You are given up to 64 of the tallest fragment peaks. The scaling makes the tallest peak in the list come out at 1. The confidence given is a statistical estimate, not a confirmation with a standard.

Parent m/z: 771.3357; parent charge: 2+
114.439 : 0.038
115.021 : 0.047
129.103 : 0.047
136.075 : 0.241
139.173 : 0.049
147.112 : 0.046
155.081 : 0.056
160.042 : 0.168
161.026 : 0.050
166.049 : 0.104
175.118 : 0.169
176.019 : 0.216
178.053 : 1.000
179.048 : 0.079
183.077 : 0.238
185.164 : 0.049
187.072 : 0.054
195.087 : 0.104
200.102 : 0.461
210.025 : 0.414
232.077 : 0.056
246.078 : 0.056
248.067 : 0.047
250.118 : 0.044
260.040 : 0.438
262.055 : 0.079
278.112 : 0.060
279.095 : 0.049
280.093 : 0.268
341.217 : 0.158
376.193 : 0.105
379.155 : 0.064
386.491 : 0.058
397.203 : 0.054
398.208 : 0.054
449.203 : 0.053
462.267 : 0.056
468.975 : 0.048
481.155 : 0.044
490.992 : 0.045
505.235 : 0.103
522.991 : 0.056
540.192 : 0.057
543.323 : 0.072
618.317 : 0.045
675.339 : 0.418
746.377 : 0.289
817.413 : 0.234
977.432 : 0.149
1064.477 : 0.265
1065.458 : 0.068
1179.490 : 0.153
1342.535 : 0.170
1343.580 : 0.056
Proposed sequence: AQYDSC[+57.0215]AAGLESNR
Probability: 0.99
Alternative assignments: none close
PTMs: carbamidomethylation on C6
Monoisotopic mass: 1540.6576 Da
Precursor error: -0.5 ppm
Matched intensity: 34%
Bonds covered: 9 of 13
Source protein: Intraflagellar transport protein 81 homolog (Ift81, O35594)
Protein positions: 530-543
Taxon: Mus musculus
Precursor neutral mass: 1540.657 Da
Order not shown by the fragments: A1-Q2, Y3-D4, S5-C6, S12-N13
Annotated peaks: immonium Y (136.08), y1 (175.12), b2-NH3 (183.08), b2 (200.10), y3 (376.19), y4 (505.24), y5 (618.32), y6 (675.34), y7 (746.38), y8 (817.41), y10 (1064.48)

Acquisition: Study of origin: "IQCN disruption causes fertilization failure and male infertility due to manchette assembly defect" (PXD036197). Sample species: Mus musculus. Testis lysates immunoprecipitated with calmodulin 1/2/3 antibody cross-linked to Protein A/G magnetic beads; eluents analysed by nanoLC-MS/MS on Q Exactive HF(-X), HCD; MaxQuant LFQ. Proteins were digested with trypsin. The mass spectrometer was Q Exactive HF. The software merged each recognised isotope cluster into one peak at charge 1.